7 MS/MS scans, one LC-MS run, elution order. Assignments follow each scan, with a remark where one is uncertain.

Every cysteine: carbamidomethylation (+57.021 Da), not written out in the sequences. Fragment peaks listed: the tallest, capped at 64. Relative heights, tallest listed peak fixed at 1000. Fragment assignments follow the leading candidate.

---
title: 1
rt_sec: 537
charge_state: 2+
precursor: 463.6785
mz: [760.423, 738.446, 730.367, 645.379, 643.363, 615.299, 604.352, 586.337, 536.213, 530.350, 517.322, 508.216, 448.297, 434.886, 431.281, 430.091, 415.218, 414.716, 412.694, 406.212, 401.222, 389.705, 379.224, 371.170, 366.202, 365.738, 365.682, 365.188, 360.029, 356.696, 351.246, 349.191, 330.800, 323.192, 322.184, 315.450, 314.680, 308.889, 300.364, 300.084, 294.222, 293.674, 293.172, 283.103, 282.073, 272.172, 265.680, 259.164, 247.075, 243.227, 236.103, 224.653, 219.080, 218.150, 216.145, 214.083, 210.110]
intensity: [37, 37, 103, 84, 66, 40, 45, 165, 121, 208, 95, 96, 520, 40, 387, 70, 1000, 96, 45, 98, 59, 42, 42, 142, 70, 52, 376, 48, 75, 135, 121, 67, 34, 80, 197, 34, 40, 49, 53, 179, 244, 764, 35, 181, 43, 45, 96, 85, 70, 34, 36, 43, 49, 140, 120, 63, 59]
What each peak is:
m/z 448.297: y4+
m/z 294.222: y2+
m/z 371.170: y7-H2O++
m/z 351.246: y3+
m/z 517.322: y5-H3PO4+
m/z 259.164: y5-H3PO4++
m/z 214.083: b3-H3PO4+
m/z 604.352: y6-H3PO4+
m/z 224.653: y4++
m/z 615.299: y5+
Top hit: S[Phospho]GSS[Phospho]PGLR[Label:13C(6)] - strong, 85% / SGS[Phospho]S[Phospho]PGLR[Label:13C(6)] - very weak, 10%
Chemical formula: C24[13C]6H55N11O18P2 | Theoretical neutral mass: 925.3403 Da | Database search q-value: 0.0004 | Protein match: Serine/arginine repetitive matrix protein 2 (SRRM2, Q9UQ35) | Location: 1441-1448

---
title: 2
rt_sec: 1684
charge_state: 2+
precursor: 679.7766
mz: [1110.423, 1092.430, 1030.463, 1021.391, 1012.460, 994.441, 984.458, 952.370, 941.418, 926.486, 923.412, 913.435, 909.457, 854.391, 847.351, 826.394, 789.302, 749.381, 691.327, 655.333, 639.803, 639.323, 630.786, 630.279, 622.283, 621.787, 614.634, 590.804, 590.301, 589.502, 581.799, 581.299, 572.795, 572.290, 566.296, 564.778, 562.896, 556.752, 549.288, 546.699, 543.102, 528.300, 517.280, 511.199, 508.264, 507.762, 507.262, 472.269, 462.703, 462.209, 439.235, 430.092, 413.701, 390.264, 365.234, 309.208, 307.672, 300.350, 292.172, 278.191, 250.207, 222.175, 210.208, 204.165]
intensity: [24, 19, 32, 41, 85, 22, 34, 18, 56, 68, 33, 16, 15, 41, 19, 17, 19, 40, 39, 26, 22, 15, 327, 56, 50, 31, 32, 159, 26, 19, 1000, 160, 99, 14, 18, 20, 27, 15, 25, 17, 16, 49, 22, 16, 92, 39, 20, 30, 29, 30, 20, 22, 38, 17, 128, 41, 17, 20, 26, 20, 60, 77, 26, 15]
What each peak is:
m/z 630.786: prec-H3PO4++
m/z 508.264: b4-H3PO4+
m/z 222.175: y2+
m/z 309.208: y3+
m/z 472.269: y4+
m/z 655.333: y7-H3PO4+
m/z 292.172: b2+
m/z 1110.423: b10-H3PO4+
m/z 439.235: b3+
m/z 789.302: b7-H3PO4+
m/z 952.370: b8-H3PO4+
m/z 204.165: y2-H2O+
Top hit: R[Label:13C(6)]EFS[Phospho]GGS[Phospho]YSAK[Label:2H(4)] - strong, 95%
Chemical formula: C45[13C]6H75[2H]4N15O24P2 | Theoretical neutral mass: 1357.5350 Da | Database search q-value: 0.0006 | Protein match: Serine/threonine-protein kinase MRCK alpha (CDC42BPA, Q5VT25) | Location: 1648-1658

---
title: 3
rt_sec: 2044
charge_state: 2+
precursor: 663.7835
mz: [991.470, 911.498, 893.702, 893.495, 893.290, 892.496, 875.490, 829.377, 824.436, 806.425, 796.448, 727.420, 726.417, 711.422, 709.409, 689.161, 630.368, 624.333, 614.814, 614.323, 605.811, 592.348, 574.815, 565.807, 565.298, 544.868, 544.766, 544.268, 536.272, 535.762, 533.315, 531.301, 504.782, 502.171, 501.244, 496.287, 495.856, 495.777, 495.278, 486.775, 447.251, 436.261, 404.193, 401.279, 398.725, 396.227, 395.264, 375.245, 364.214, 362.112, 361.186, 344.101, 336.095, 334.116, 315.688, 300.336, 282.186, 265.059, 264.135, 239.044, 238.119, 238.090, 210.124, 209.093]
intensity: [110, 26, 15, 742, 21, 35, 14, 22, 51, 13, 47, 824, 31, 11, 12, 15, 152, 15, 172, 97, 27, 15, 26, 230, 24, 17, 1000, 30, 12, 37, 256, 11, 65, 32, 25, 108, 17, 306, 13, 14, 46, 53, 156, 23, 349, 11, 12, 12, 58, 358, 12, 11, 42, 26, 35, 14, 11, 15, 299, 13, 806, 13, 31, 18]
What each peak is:
m/z 544.766: y10++
m/z 727.420: y7+
m/z 238.119: b3-H3PO4+
m/z 893.495: y9-H3PO4+
m/z 362.112: int(PPS[Phospho])
m/z 398.725: y8-H3PO4++
m/z 495.777: y10-H3PO4++
m/z 533.315: y5+
m/z 630.368: y6+
m/z 991.470: y9+
m/z 364.214: y7++
m/z 436.261: y4+
m/z 796.448: y8-H3PO4+
m/z 447.251: y9-H3PO4++
m/z 336.095: b3+
m/z 535.762: y10-H2O++
m/z 315.688: y6++
m/z 502.171: b5-H3PO4+
m/z 265.059: int(PS[Phospho])
m/z 239.044: b2+
m/z 709.409: y7-H2O+
m/z 282.186: y2+
m/z 531.301: y11-H3PO4++
m/z 344.101: int(PPS[Phospho]-H2O)
Top hit: S[Phospho]APPS[Phospho]PPPPGTR[Label:13C(6)] - very strong, 99%
Chemical formula: C45[13C]6H83N15O22P2 | Theoretical neutral mass: 1325.5514 Da | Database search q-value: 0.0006 | Protein match: G-protein-signaling modulator 3 (GPSM3, Q9Y4H4) | Location: 35-46

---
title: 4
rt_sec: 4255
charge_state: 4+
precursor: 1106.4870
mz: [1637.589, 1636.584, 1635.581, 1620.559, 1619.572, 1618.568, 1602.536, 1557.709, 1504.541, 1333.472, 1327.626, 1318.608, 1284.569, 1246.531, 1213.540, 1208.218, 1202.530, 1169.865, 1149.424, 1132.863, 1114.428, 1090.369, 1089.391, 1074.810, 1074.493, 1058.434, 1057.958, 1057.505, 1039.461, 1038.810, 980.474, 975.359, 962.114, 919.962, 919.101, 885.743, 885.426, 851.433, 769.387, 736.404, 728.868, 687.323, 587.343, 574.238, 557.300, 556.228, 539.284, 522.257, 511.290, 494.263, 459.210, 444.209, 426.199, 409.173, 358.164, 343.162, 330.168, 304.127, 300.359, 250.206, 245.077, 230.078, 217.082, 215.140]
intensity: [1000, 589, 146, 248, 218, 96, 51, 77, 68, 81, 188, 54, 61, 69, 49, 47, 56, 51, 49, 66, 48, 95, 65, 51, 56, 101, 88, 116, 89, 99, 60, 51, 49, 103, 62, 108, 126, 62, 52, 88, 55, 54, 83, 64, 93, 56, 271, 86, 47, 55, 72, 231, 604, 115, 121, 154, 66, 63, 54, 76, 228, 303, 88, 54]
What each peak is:
m/z 245.077: b2+
m/z 358.164: b3+
m/z 217.082: a2+
m/z 736.404: y6+
m/z 250.206: y2+
m/z 459.210: b4+
m/z 330.168: a3+
m/z 574.238: b5+
m/z 556.228: b5-H2O+
m/z 687.323: b6+
m/z 1318.608: y23-NH3++
m/z 1213.540: b11-NH3+
Top hit: DELTDLDQSNVTEET[Phospho]PEGEEHHPVADTENK[Label:2H(4)]ENEVEEVK[Label:2H(4)] - very weak, 30% / DELTDLDQS[Phospho]NVTEETPEGEEHHPVADTENK[Label:2H(4)]ENEVEEVK[Label:2H(4)] - very weak, 15% / DELTDLDQSNVTEETPEGEEHHPVADT[Phospho]ENK[Label:2H(4)]ENEVEEVK[Label:2H(4)] - very weak, 5% / DELTDLDQSNVT[Phospho]EETPEGEEHHPVADTENK[Label:2H(4)]ENEVEEVK[Label:2H(4)] - very weak, 5%

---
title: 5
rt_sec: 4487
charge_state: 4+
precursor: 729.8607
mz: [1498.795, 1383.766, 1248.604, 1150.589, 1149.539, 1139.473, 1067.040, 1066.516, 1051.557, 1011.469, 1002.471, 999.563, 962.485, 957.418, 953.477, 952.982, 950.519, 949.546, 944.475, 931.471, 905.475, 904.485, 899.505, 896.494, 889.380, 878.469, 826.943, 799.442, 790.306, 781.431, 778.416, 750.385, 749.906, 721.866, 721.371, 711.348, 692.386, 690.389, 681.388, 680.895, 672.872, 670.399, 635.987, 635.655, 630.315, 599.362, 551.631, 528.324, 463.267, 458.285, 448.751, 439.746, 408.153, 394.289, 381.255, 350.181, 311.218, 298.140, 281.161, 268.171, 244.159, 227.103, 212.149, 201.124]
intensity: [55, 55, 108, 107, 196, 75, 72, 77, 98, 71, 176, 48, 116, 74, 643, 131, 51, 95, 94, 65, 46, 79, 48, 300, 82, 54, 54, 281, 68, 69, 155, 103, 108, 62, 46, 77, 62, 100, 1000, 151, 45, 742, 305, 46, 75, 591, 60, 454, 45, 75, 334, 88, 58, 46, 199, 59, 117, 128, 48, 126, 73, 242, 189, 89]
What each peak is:
m/z 670.399: y6+
m/z 599.362: y5+
m/z 528.324: y4+
m/z 448.751: y8++
m/z 896.494: y8+
m/z 799.442: y7+
m/z 227.103: int(PE)
m/z 381.255: y3+
m/z 1002.471: b18-NH3++
m/z 298.140: int(PEA)
m/z 268.171: y2+
m/z 949.546: b8+
m/z 201.124: int(LS)
m/z 439.746: y8-H2O++
m/z 244.159: b2-H2O+
m/z 781.431: y7-H2O+
m/z 692.386: b12++
m/z 1383.766: b12+
m/z 394.289: b3+
Top hit: K[Label:2H(4)]EK[Label:2H(4)]PELSEPSHLNGPS[Phospho]SDPEAAFLSR[Label:13C(6)] - weak, 45% / K[Label:2H(4)]EK[Label:2H(4)]PELSEPSHLNGPSS[Phospho]DPEAAFLSR[Label:13C(6)] - very weak, 35% / K[Label:2H(4)]EK[Label:2H(4)]PELSEPS[Phospho]HLNGPSSDPEAAFLSR[Label:13C(6)] - very weak, 5%
Protein match: Serine/threonine-protein kinase WNK1 (WNK1, Q9H4A3) | Location: 1996-2021

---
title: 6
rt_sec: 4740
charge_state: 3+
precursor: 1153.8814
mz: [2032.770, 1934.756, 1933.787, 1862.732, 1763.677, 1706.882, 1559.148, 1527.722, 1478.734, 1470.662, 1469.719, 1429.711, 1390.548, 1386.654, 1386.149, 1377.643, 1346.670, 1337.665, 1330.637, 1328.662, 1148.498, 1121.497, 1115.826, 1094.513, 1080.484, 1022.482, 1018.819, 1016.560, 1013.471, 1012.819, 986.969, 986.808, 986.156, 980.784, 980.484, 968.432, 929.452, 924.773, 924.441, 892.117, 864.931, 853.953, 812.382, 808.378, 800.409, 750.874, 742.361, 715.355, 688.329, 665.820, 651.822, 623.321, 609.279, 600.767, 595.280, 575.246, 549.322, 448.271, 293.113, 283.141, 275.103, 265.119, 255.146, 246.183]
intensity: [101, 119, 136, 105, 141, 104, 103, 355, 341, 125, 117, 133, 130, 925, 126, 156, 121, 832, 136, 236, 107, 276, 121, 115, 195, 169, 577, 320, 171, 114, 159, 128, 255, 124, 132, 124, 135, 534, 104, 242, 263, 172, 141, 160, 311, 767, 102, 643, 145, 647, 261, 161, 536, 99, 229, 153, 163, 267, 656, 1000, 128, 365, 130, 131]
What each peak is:
m/z 283.141: int(PGQ)
m/z 1386.654: y26++
m/z 1337.665: y26-H3PO4++
m/z 293.113: b2+
m/z 1018.819: y29+++
m/z 265.119: a2+
m/z 1527.722: y29++
m/z 1478.734: y29-H3PO4++
m/z 1016.560: y10+
m/z 448.271: y4+
m/z 1328.662: y13-H2O+
m/z 853.953: y16++
m/z 549.322: y5+
m/z 1377.643: y26-H2O++
m/z 688.329: b6+
m/z 275.103: b2-H2O+
m/z 1346.670: y13+
Top hit: EYIPGQPPLSQSSDSS[Phospho]PTR[Label:13C(6)]NSEPAGLETPEAK[Label:2H(4)] - weak, 40% / EYIPGQPPLS[Phospho]QSSDSSPTR[Label:13C(6)]NSEPAGLETPEAK[Label:2H(4)] - very weak, 15% / EYIPGQPPLSQSSDS[Phospho]SPTR[Label:13C(6)]NSEPAGLETPEAK[Label:2H(4)] - very weak, 10% / EYIPGQPPLSQSS[Phospho]DSSPTR[Label:13C(6)]NSEPAGLETPEAK[Label:2H(4)] - very weak, 10%

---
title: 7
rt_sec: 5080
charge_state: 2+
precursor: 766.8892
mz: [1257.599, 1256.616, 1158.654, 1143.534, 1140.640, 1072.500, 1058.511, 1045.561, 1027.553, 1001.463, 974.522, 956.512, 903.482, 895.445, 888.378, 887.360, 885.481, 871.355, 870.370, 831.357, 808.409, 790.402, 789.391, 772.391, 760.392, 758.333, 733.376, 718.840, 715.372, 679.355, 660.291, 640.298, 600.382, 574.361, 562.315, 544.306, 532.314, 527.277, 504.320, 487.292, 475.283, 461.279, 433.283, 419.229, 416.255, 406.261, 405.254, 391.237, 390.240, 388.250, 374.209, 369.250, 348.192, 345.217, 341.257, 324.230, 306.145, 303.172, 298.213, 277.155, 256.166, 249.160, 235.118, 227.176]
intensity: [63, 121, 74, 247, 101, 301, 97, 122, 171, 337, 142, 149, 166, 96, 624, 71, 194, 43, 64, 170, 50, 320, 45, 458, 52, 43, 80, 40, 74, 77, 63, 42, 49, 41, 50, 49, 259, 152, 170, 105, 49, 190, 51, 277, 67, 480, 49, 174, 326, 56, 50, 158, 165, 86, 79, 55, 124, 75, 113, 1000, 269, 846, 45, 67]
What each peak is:
m/z 277.155: b2+
m/z 249.160: a2+
m/z 390.240: b3+
m/z 1072.500: y8+
m/z 1143.534: y9+
m/z 461.279: b4+
m/z 348.192: int(IAY)
m/z 974.522: y8-H3PO4+
m/z 1045.561: y9-H3PO4+
m/z 1256.616: y10+
m/z 298.213: int(LLA)
m/z 1158.654: y10-H3PO4+
m/z 433.283: a4+
Top hit: YLLAMVIAYFS[Phospho]R[Label:13C(6)] - very weak, 15% / IYLAKDKT[Phospho]TGQSK - very weak, 10%

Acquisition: Derived from Homo sapiens. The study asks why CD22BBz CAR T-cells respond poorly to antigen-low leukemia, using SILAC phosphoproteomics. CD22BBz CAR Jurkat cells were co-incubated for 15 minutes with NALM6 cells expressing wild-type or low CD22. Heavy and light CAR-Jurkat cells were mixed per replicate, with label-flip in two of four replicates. Experimental condition: strain: Jurkat (CD22BBz CAR clone) co-incubated with NALM6; material: cells; time: 15 min co-incubation; extract: phosphopeptides (TiO2 and Fe-NTA enrichment); fraction: high pH fraction 6. Proteolysis: trypsin. Tandem mass spectra were obtained on Q Exactive HF-X by means of HCD fragmentation.